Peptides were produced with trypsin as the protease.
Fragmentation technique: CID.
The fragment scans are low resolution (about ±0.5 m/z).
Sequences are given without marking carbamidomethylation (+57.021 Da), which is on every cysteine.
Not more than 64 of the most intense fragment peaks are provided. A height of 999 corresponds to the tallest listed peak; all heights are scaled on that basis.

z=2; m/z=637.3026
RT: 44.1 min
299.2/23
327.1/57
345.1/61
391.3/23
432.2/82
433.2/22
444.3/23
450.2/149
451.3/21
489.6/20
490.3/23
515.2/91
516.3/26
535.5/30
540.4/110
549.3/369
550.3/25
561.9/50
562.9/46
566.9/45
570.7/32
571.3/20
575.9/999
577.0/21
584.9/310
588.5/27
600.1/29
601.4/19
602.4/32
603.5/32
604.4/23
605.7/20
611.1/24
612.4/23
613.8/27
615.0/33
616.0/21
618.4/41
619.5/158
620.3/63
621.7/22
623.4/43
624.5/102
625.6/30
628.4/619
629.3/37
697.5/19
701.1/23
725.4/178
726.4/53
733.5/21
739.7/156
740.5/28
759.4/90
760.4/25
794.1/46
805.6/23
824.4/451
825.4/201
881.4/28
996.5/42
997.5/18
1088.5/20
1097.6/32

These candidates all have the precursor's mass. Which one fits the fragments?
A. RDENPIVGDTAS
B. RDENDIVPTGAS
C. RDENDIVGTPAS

A, peptide RDENPIVGDTAS. b and y ions matched in the spectrum: 11 for A, 6 for B and 7 for C.

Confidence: 99%
Annotated peaks: {"y5-H2O": 432.2, "y5": 450.2, "y5 M+1": 451.3, "b4": 515.2, "b4 M+1": 516.3, "b10-H2O 2+": 540.4, "y6": 549.3, "y6 M+1": 550.3, "b11-H2O 2+": 575.9, "b11 2+": 584.9, "precursor-H2O 2+": 628.4, "b6": 725.4, "b6 M+1": 726.4, "y8": 759.4, "y8 M+1": 760.4, "b7": 824.4, "b7 M+1": 825.4, "b8": 881.4, "b9": 996.5, "b9 M+1": 997.5, "b10": 1097.6}